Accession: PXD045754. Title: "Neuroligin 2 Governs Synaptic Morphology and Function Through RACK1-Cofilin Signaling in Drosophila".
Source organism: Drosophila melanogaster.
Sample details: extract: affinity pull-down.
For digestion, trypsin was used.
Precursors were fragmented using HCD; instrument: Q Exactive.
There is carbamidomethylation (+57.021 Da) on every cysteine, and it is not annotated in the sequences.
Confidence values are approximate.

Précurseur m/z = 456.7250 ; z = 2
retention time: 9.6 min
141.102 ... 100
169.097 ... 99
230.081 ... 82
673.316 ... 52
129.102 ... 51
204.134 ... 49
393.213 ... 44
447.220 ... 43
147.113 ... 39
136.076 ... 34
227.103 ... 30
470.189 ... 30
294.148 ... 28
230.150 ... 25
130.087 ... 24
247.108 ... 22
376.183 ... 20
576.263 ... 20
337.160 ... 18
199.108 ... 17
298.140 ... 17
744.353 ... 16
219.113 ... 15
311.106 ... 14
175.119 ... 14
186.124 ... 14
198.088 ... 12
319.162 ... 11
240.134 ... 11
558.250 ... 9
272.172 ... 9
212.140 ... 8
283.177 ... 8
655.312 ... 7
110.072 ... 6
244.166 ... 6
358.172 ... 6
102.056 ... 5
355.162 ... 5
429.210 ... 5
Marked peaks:
147.113  y(1)
204.134  y(2)
319.162  y(3)
376.183  y(4)
447.220  y(5)
576.263  y(6)
673.316  y(7)
337.160  y(7)²⁺
744.353  y(8)
169.097  b(2)
240.134  b(3)
129.102  y(1)-H2O
130.087  y(1)-NH3
186.124  y(2)-H2O
358.172  y(4)-H2O
429.210  y(5)-H2O
558.250  y(6)-H2O
141.102  a(2)
212.140  a(3)
199.108  int(PE-CO)
227.103  int(PE)
298.140  int(APE)
355.162  int(PEAG)
470.189  int(PEAGD)
102.056  imm(E)
Matches: {"APAPEAGDGK": "99%"}
PTMs: none
Formula: C38H61N11O15
Precursor error: +0.6 ppm
Share of listed intensity explained: 68%
Bonds covered: 8 of 9
Observed mass: 911.435 Da